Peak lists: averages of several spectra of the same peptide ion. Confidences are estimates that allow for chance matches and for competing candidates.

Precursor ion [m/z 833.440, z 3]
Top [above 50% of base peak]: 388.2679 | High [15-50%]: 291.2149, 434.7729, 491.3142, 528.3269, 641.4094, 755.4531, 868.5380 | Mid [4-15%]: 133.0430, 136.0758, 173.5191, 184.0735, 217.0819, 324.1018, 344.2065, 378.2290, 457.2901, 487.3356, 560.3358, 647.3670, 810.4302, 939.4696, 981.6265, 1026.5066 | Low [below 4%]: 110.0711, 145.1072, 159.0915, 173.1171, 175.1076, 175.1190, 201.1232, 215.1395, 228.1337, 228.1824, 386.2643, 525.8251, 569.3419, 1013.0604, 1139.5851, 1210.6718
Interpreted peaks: y1 at 291.21; y2 at 388.27; y3 at 487.34; y4 at 647.37; y5 at 810.43; y6 at 939.47; y7 at 1026.51; y8 at 1139.59; b2 at 344.21; b3 at 457.29; b4 at 528.33; b5 at 641.41; b6 at 755.45; b7 at 868.54; b8 at 981.63; b10-H2O at 1210.67; internal LS at 201.12; internal SE at 217.08; internal LN at 228.13; internal YC(+57.02) at 324.10; C(cam) immonium at 133.04; Y immonium at 136.08; tag ion at 145.11
Suggested sequence: (+144.10)-AQIALNILC(+57.02)SMLSEYC(+57.02)VPK(+144.10) (near certain)
Intensity explained: 77%
Order not fixed by the main ion series: A1-Q2, C9-M11

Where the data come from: This one is from Plasmodium falciparum. For these spectra the fragmentation method was HCD.